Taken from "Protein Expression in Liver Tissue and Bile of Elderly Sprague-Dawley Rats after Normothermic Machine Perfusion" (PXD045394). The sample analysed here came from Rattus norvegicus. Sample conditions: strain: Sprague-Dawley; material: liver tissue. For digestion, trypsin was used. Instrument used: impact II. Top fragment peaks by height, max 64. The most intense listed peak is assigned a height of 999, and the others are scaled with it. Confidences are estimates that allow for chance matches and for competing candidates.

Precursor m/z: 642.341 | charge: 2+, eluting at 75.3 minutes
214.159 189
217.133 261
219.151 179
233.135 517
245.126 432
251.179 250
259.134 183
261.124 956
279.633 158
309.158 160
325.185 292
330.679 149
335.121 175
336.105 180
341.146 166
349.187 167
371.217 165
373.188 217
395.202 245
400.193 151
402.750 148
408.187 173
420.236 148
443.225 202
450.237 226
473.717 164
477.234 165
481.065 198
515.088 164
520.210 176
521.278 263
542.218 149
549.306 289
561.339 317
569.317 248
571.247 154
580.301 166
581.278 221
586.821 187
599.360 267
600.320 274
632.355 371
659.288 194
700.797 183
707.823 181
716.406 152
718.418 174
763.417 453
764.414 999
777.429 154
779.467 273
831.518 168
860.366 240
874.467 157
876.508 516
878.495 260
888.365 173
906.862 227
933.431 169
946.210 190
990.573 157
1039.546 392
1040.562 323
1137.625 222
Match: FPYLMATLTAR
Confidence in the match: 0.40
Runners-up: none close
Marked peaks:
214.159 189 n/a
217.133 261 a2+
219.151 179 n/a
233.135 517 n/a
245.126 432 b2+
251.179 250 n/a
259.134 183 n/a
261.124 956 n/a
279.633 158 n/a
309.158 160 n/a
325.185 292 n/a
330.679 149 n/a
335.121 175 n/a
336.105 180 n/a
341.146 166 n/a
349.187 167 n/a
371.217 165 n/a
373.188 217 n/a
395.202 245 n/a
400.193 151 n/a
402.750 148 n/a
408.187 173 b3+
420.236 148 n/a
443.225 202 n/a
450.237 226 n/a
473.717 164 n/a
477.234 165 n/a
481.065 198 n/a
515.088 164 n/a
520.210 176 n/a
521.278 263 b4+
542.218 149 n/a
549.306 289 n/a
561.339 317 y5+
569.317 248 n/a
571.247 154 n/a
580.301 166 n/a
581.278 221 n/a
586.821 187 n/a
599.360 267 n/a
600.320 274 n/a
632.355 371 n/a
659.288 194 n/a
700.797 183 n/a
707.823 181 n/a
716.406 152 n/a
718.418 174 n/a
763.417 453 y7+
764.414 999 n/a
777.429 154 n/a
779.467 273 n/a
831.518 168 n/a
860.366 240 n/a
874.467 157 n/a
876.508 516 y8+
878.495 260 n/a
888.365 173 n/a
906.862 227 n/a
933.431 169 n/a
946.210 190 n/a
990.573 157 n/a
1039.546 392 y9+
1040.562 323 n/a
1137.625 222 n/a